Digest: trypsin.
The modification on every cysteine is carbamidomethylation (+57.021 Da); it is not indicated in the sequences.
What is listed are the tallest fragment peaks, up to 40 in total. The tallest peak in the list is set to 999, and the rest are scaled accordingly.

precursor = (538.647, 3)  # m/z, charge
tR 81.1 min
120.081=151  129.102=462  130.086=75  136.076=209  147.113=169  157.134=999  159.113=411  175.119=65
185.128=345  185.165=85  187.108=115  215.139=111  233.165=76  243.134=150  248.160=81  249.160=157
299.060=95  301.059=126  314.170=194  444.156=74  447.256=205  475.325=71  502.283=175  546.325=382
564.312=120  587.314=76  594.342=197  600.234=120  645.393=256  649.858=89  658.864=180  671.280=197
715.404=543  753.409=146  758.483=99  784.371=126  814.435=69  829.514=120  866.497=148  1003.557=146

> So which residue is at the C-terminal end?
Lysine, i.e. K.

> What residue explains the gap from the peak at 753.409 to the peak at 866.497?
Peak-to-peak difference 113.088; matches leucine or isoleucine (L/I), residue mass 113.084.

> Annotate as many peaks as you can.
y1-H2O at 129.102, y1-NH3 at 130.086, imm. Y at 136.076, y1 at 147.113, a2 at 157.134, b2 at 185.128, internal IE-CO at 215.139, internal IE at 243.134, internal IEA at 314.170, y4 at 475.325, y8++ at 502.283, y10++ at 594.342, y11-H2O++ at 649.858, y11++ at 658.864, y12++ at 715.404, y6 at 753.409, y7 at 866.497, y8 at 1003.557

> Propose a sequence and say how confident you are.
AIIEAIHIYDSLKK (very high)
Probable co-eluting peptide: SVPGCEGVALVVAQTK, 3+, precursor 538.96. Ions: b2 at 187.108, y2 at 248.160, y4 at 447.256, y5 at 546.325, y6 at 645.393, y8 at 829.514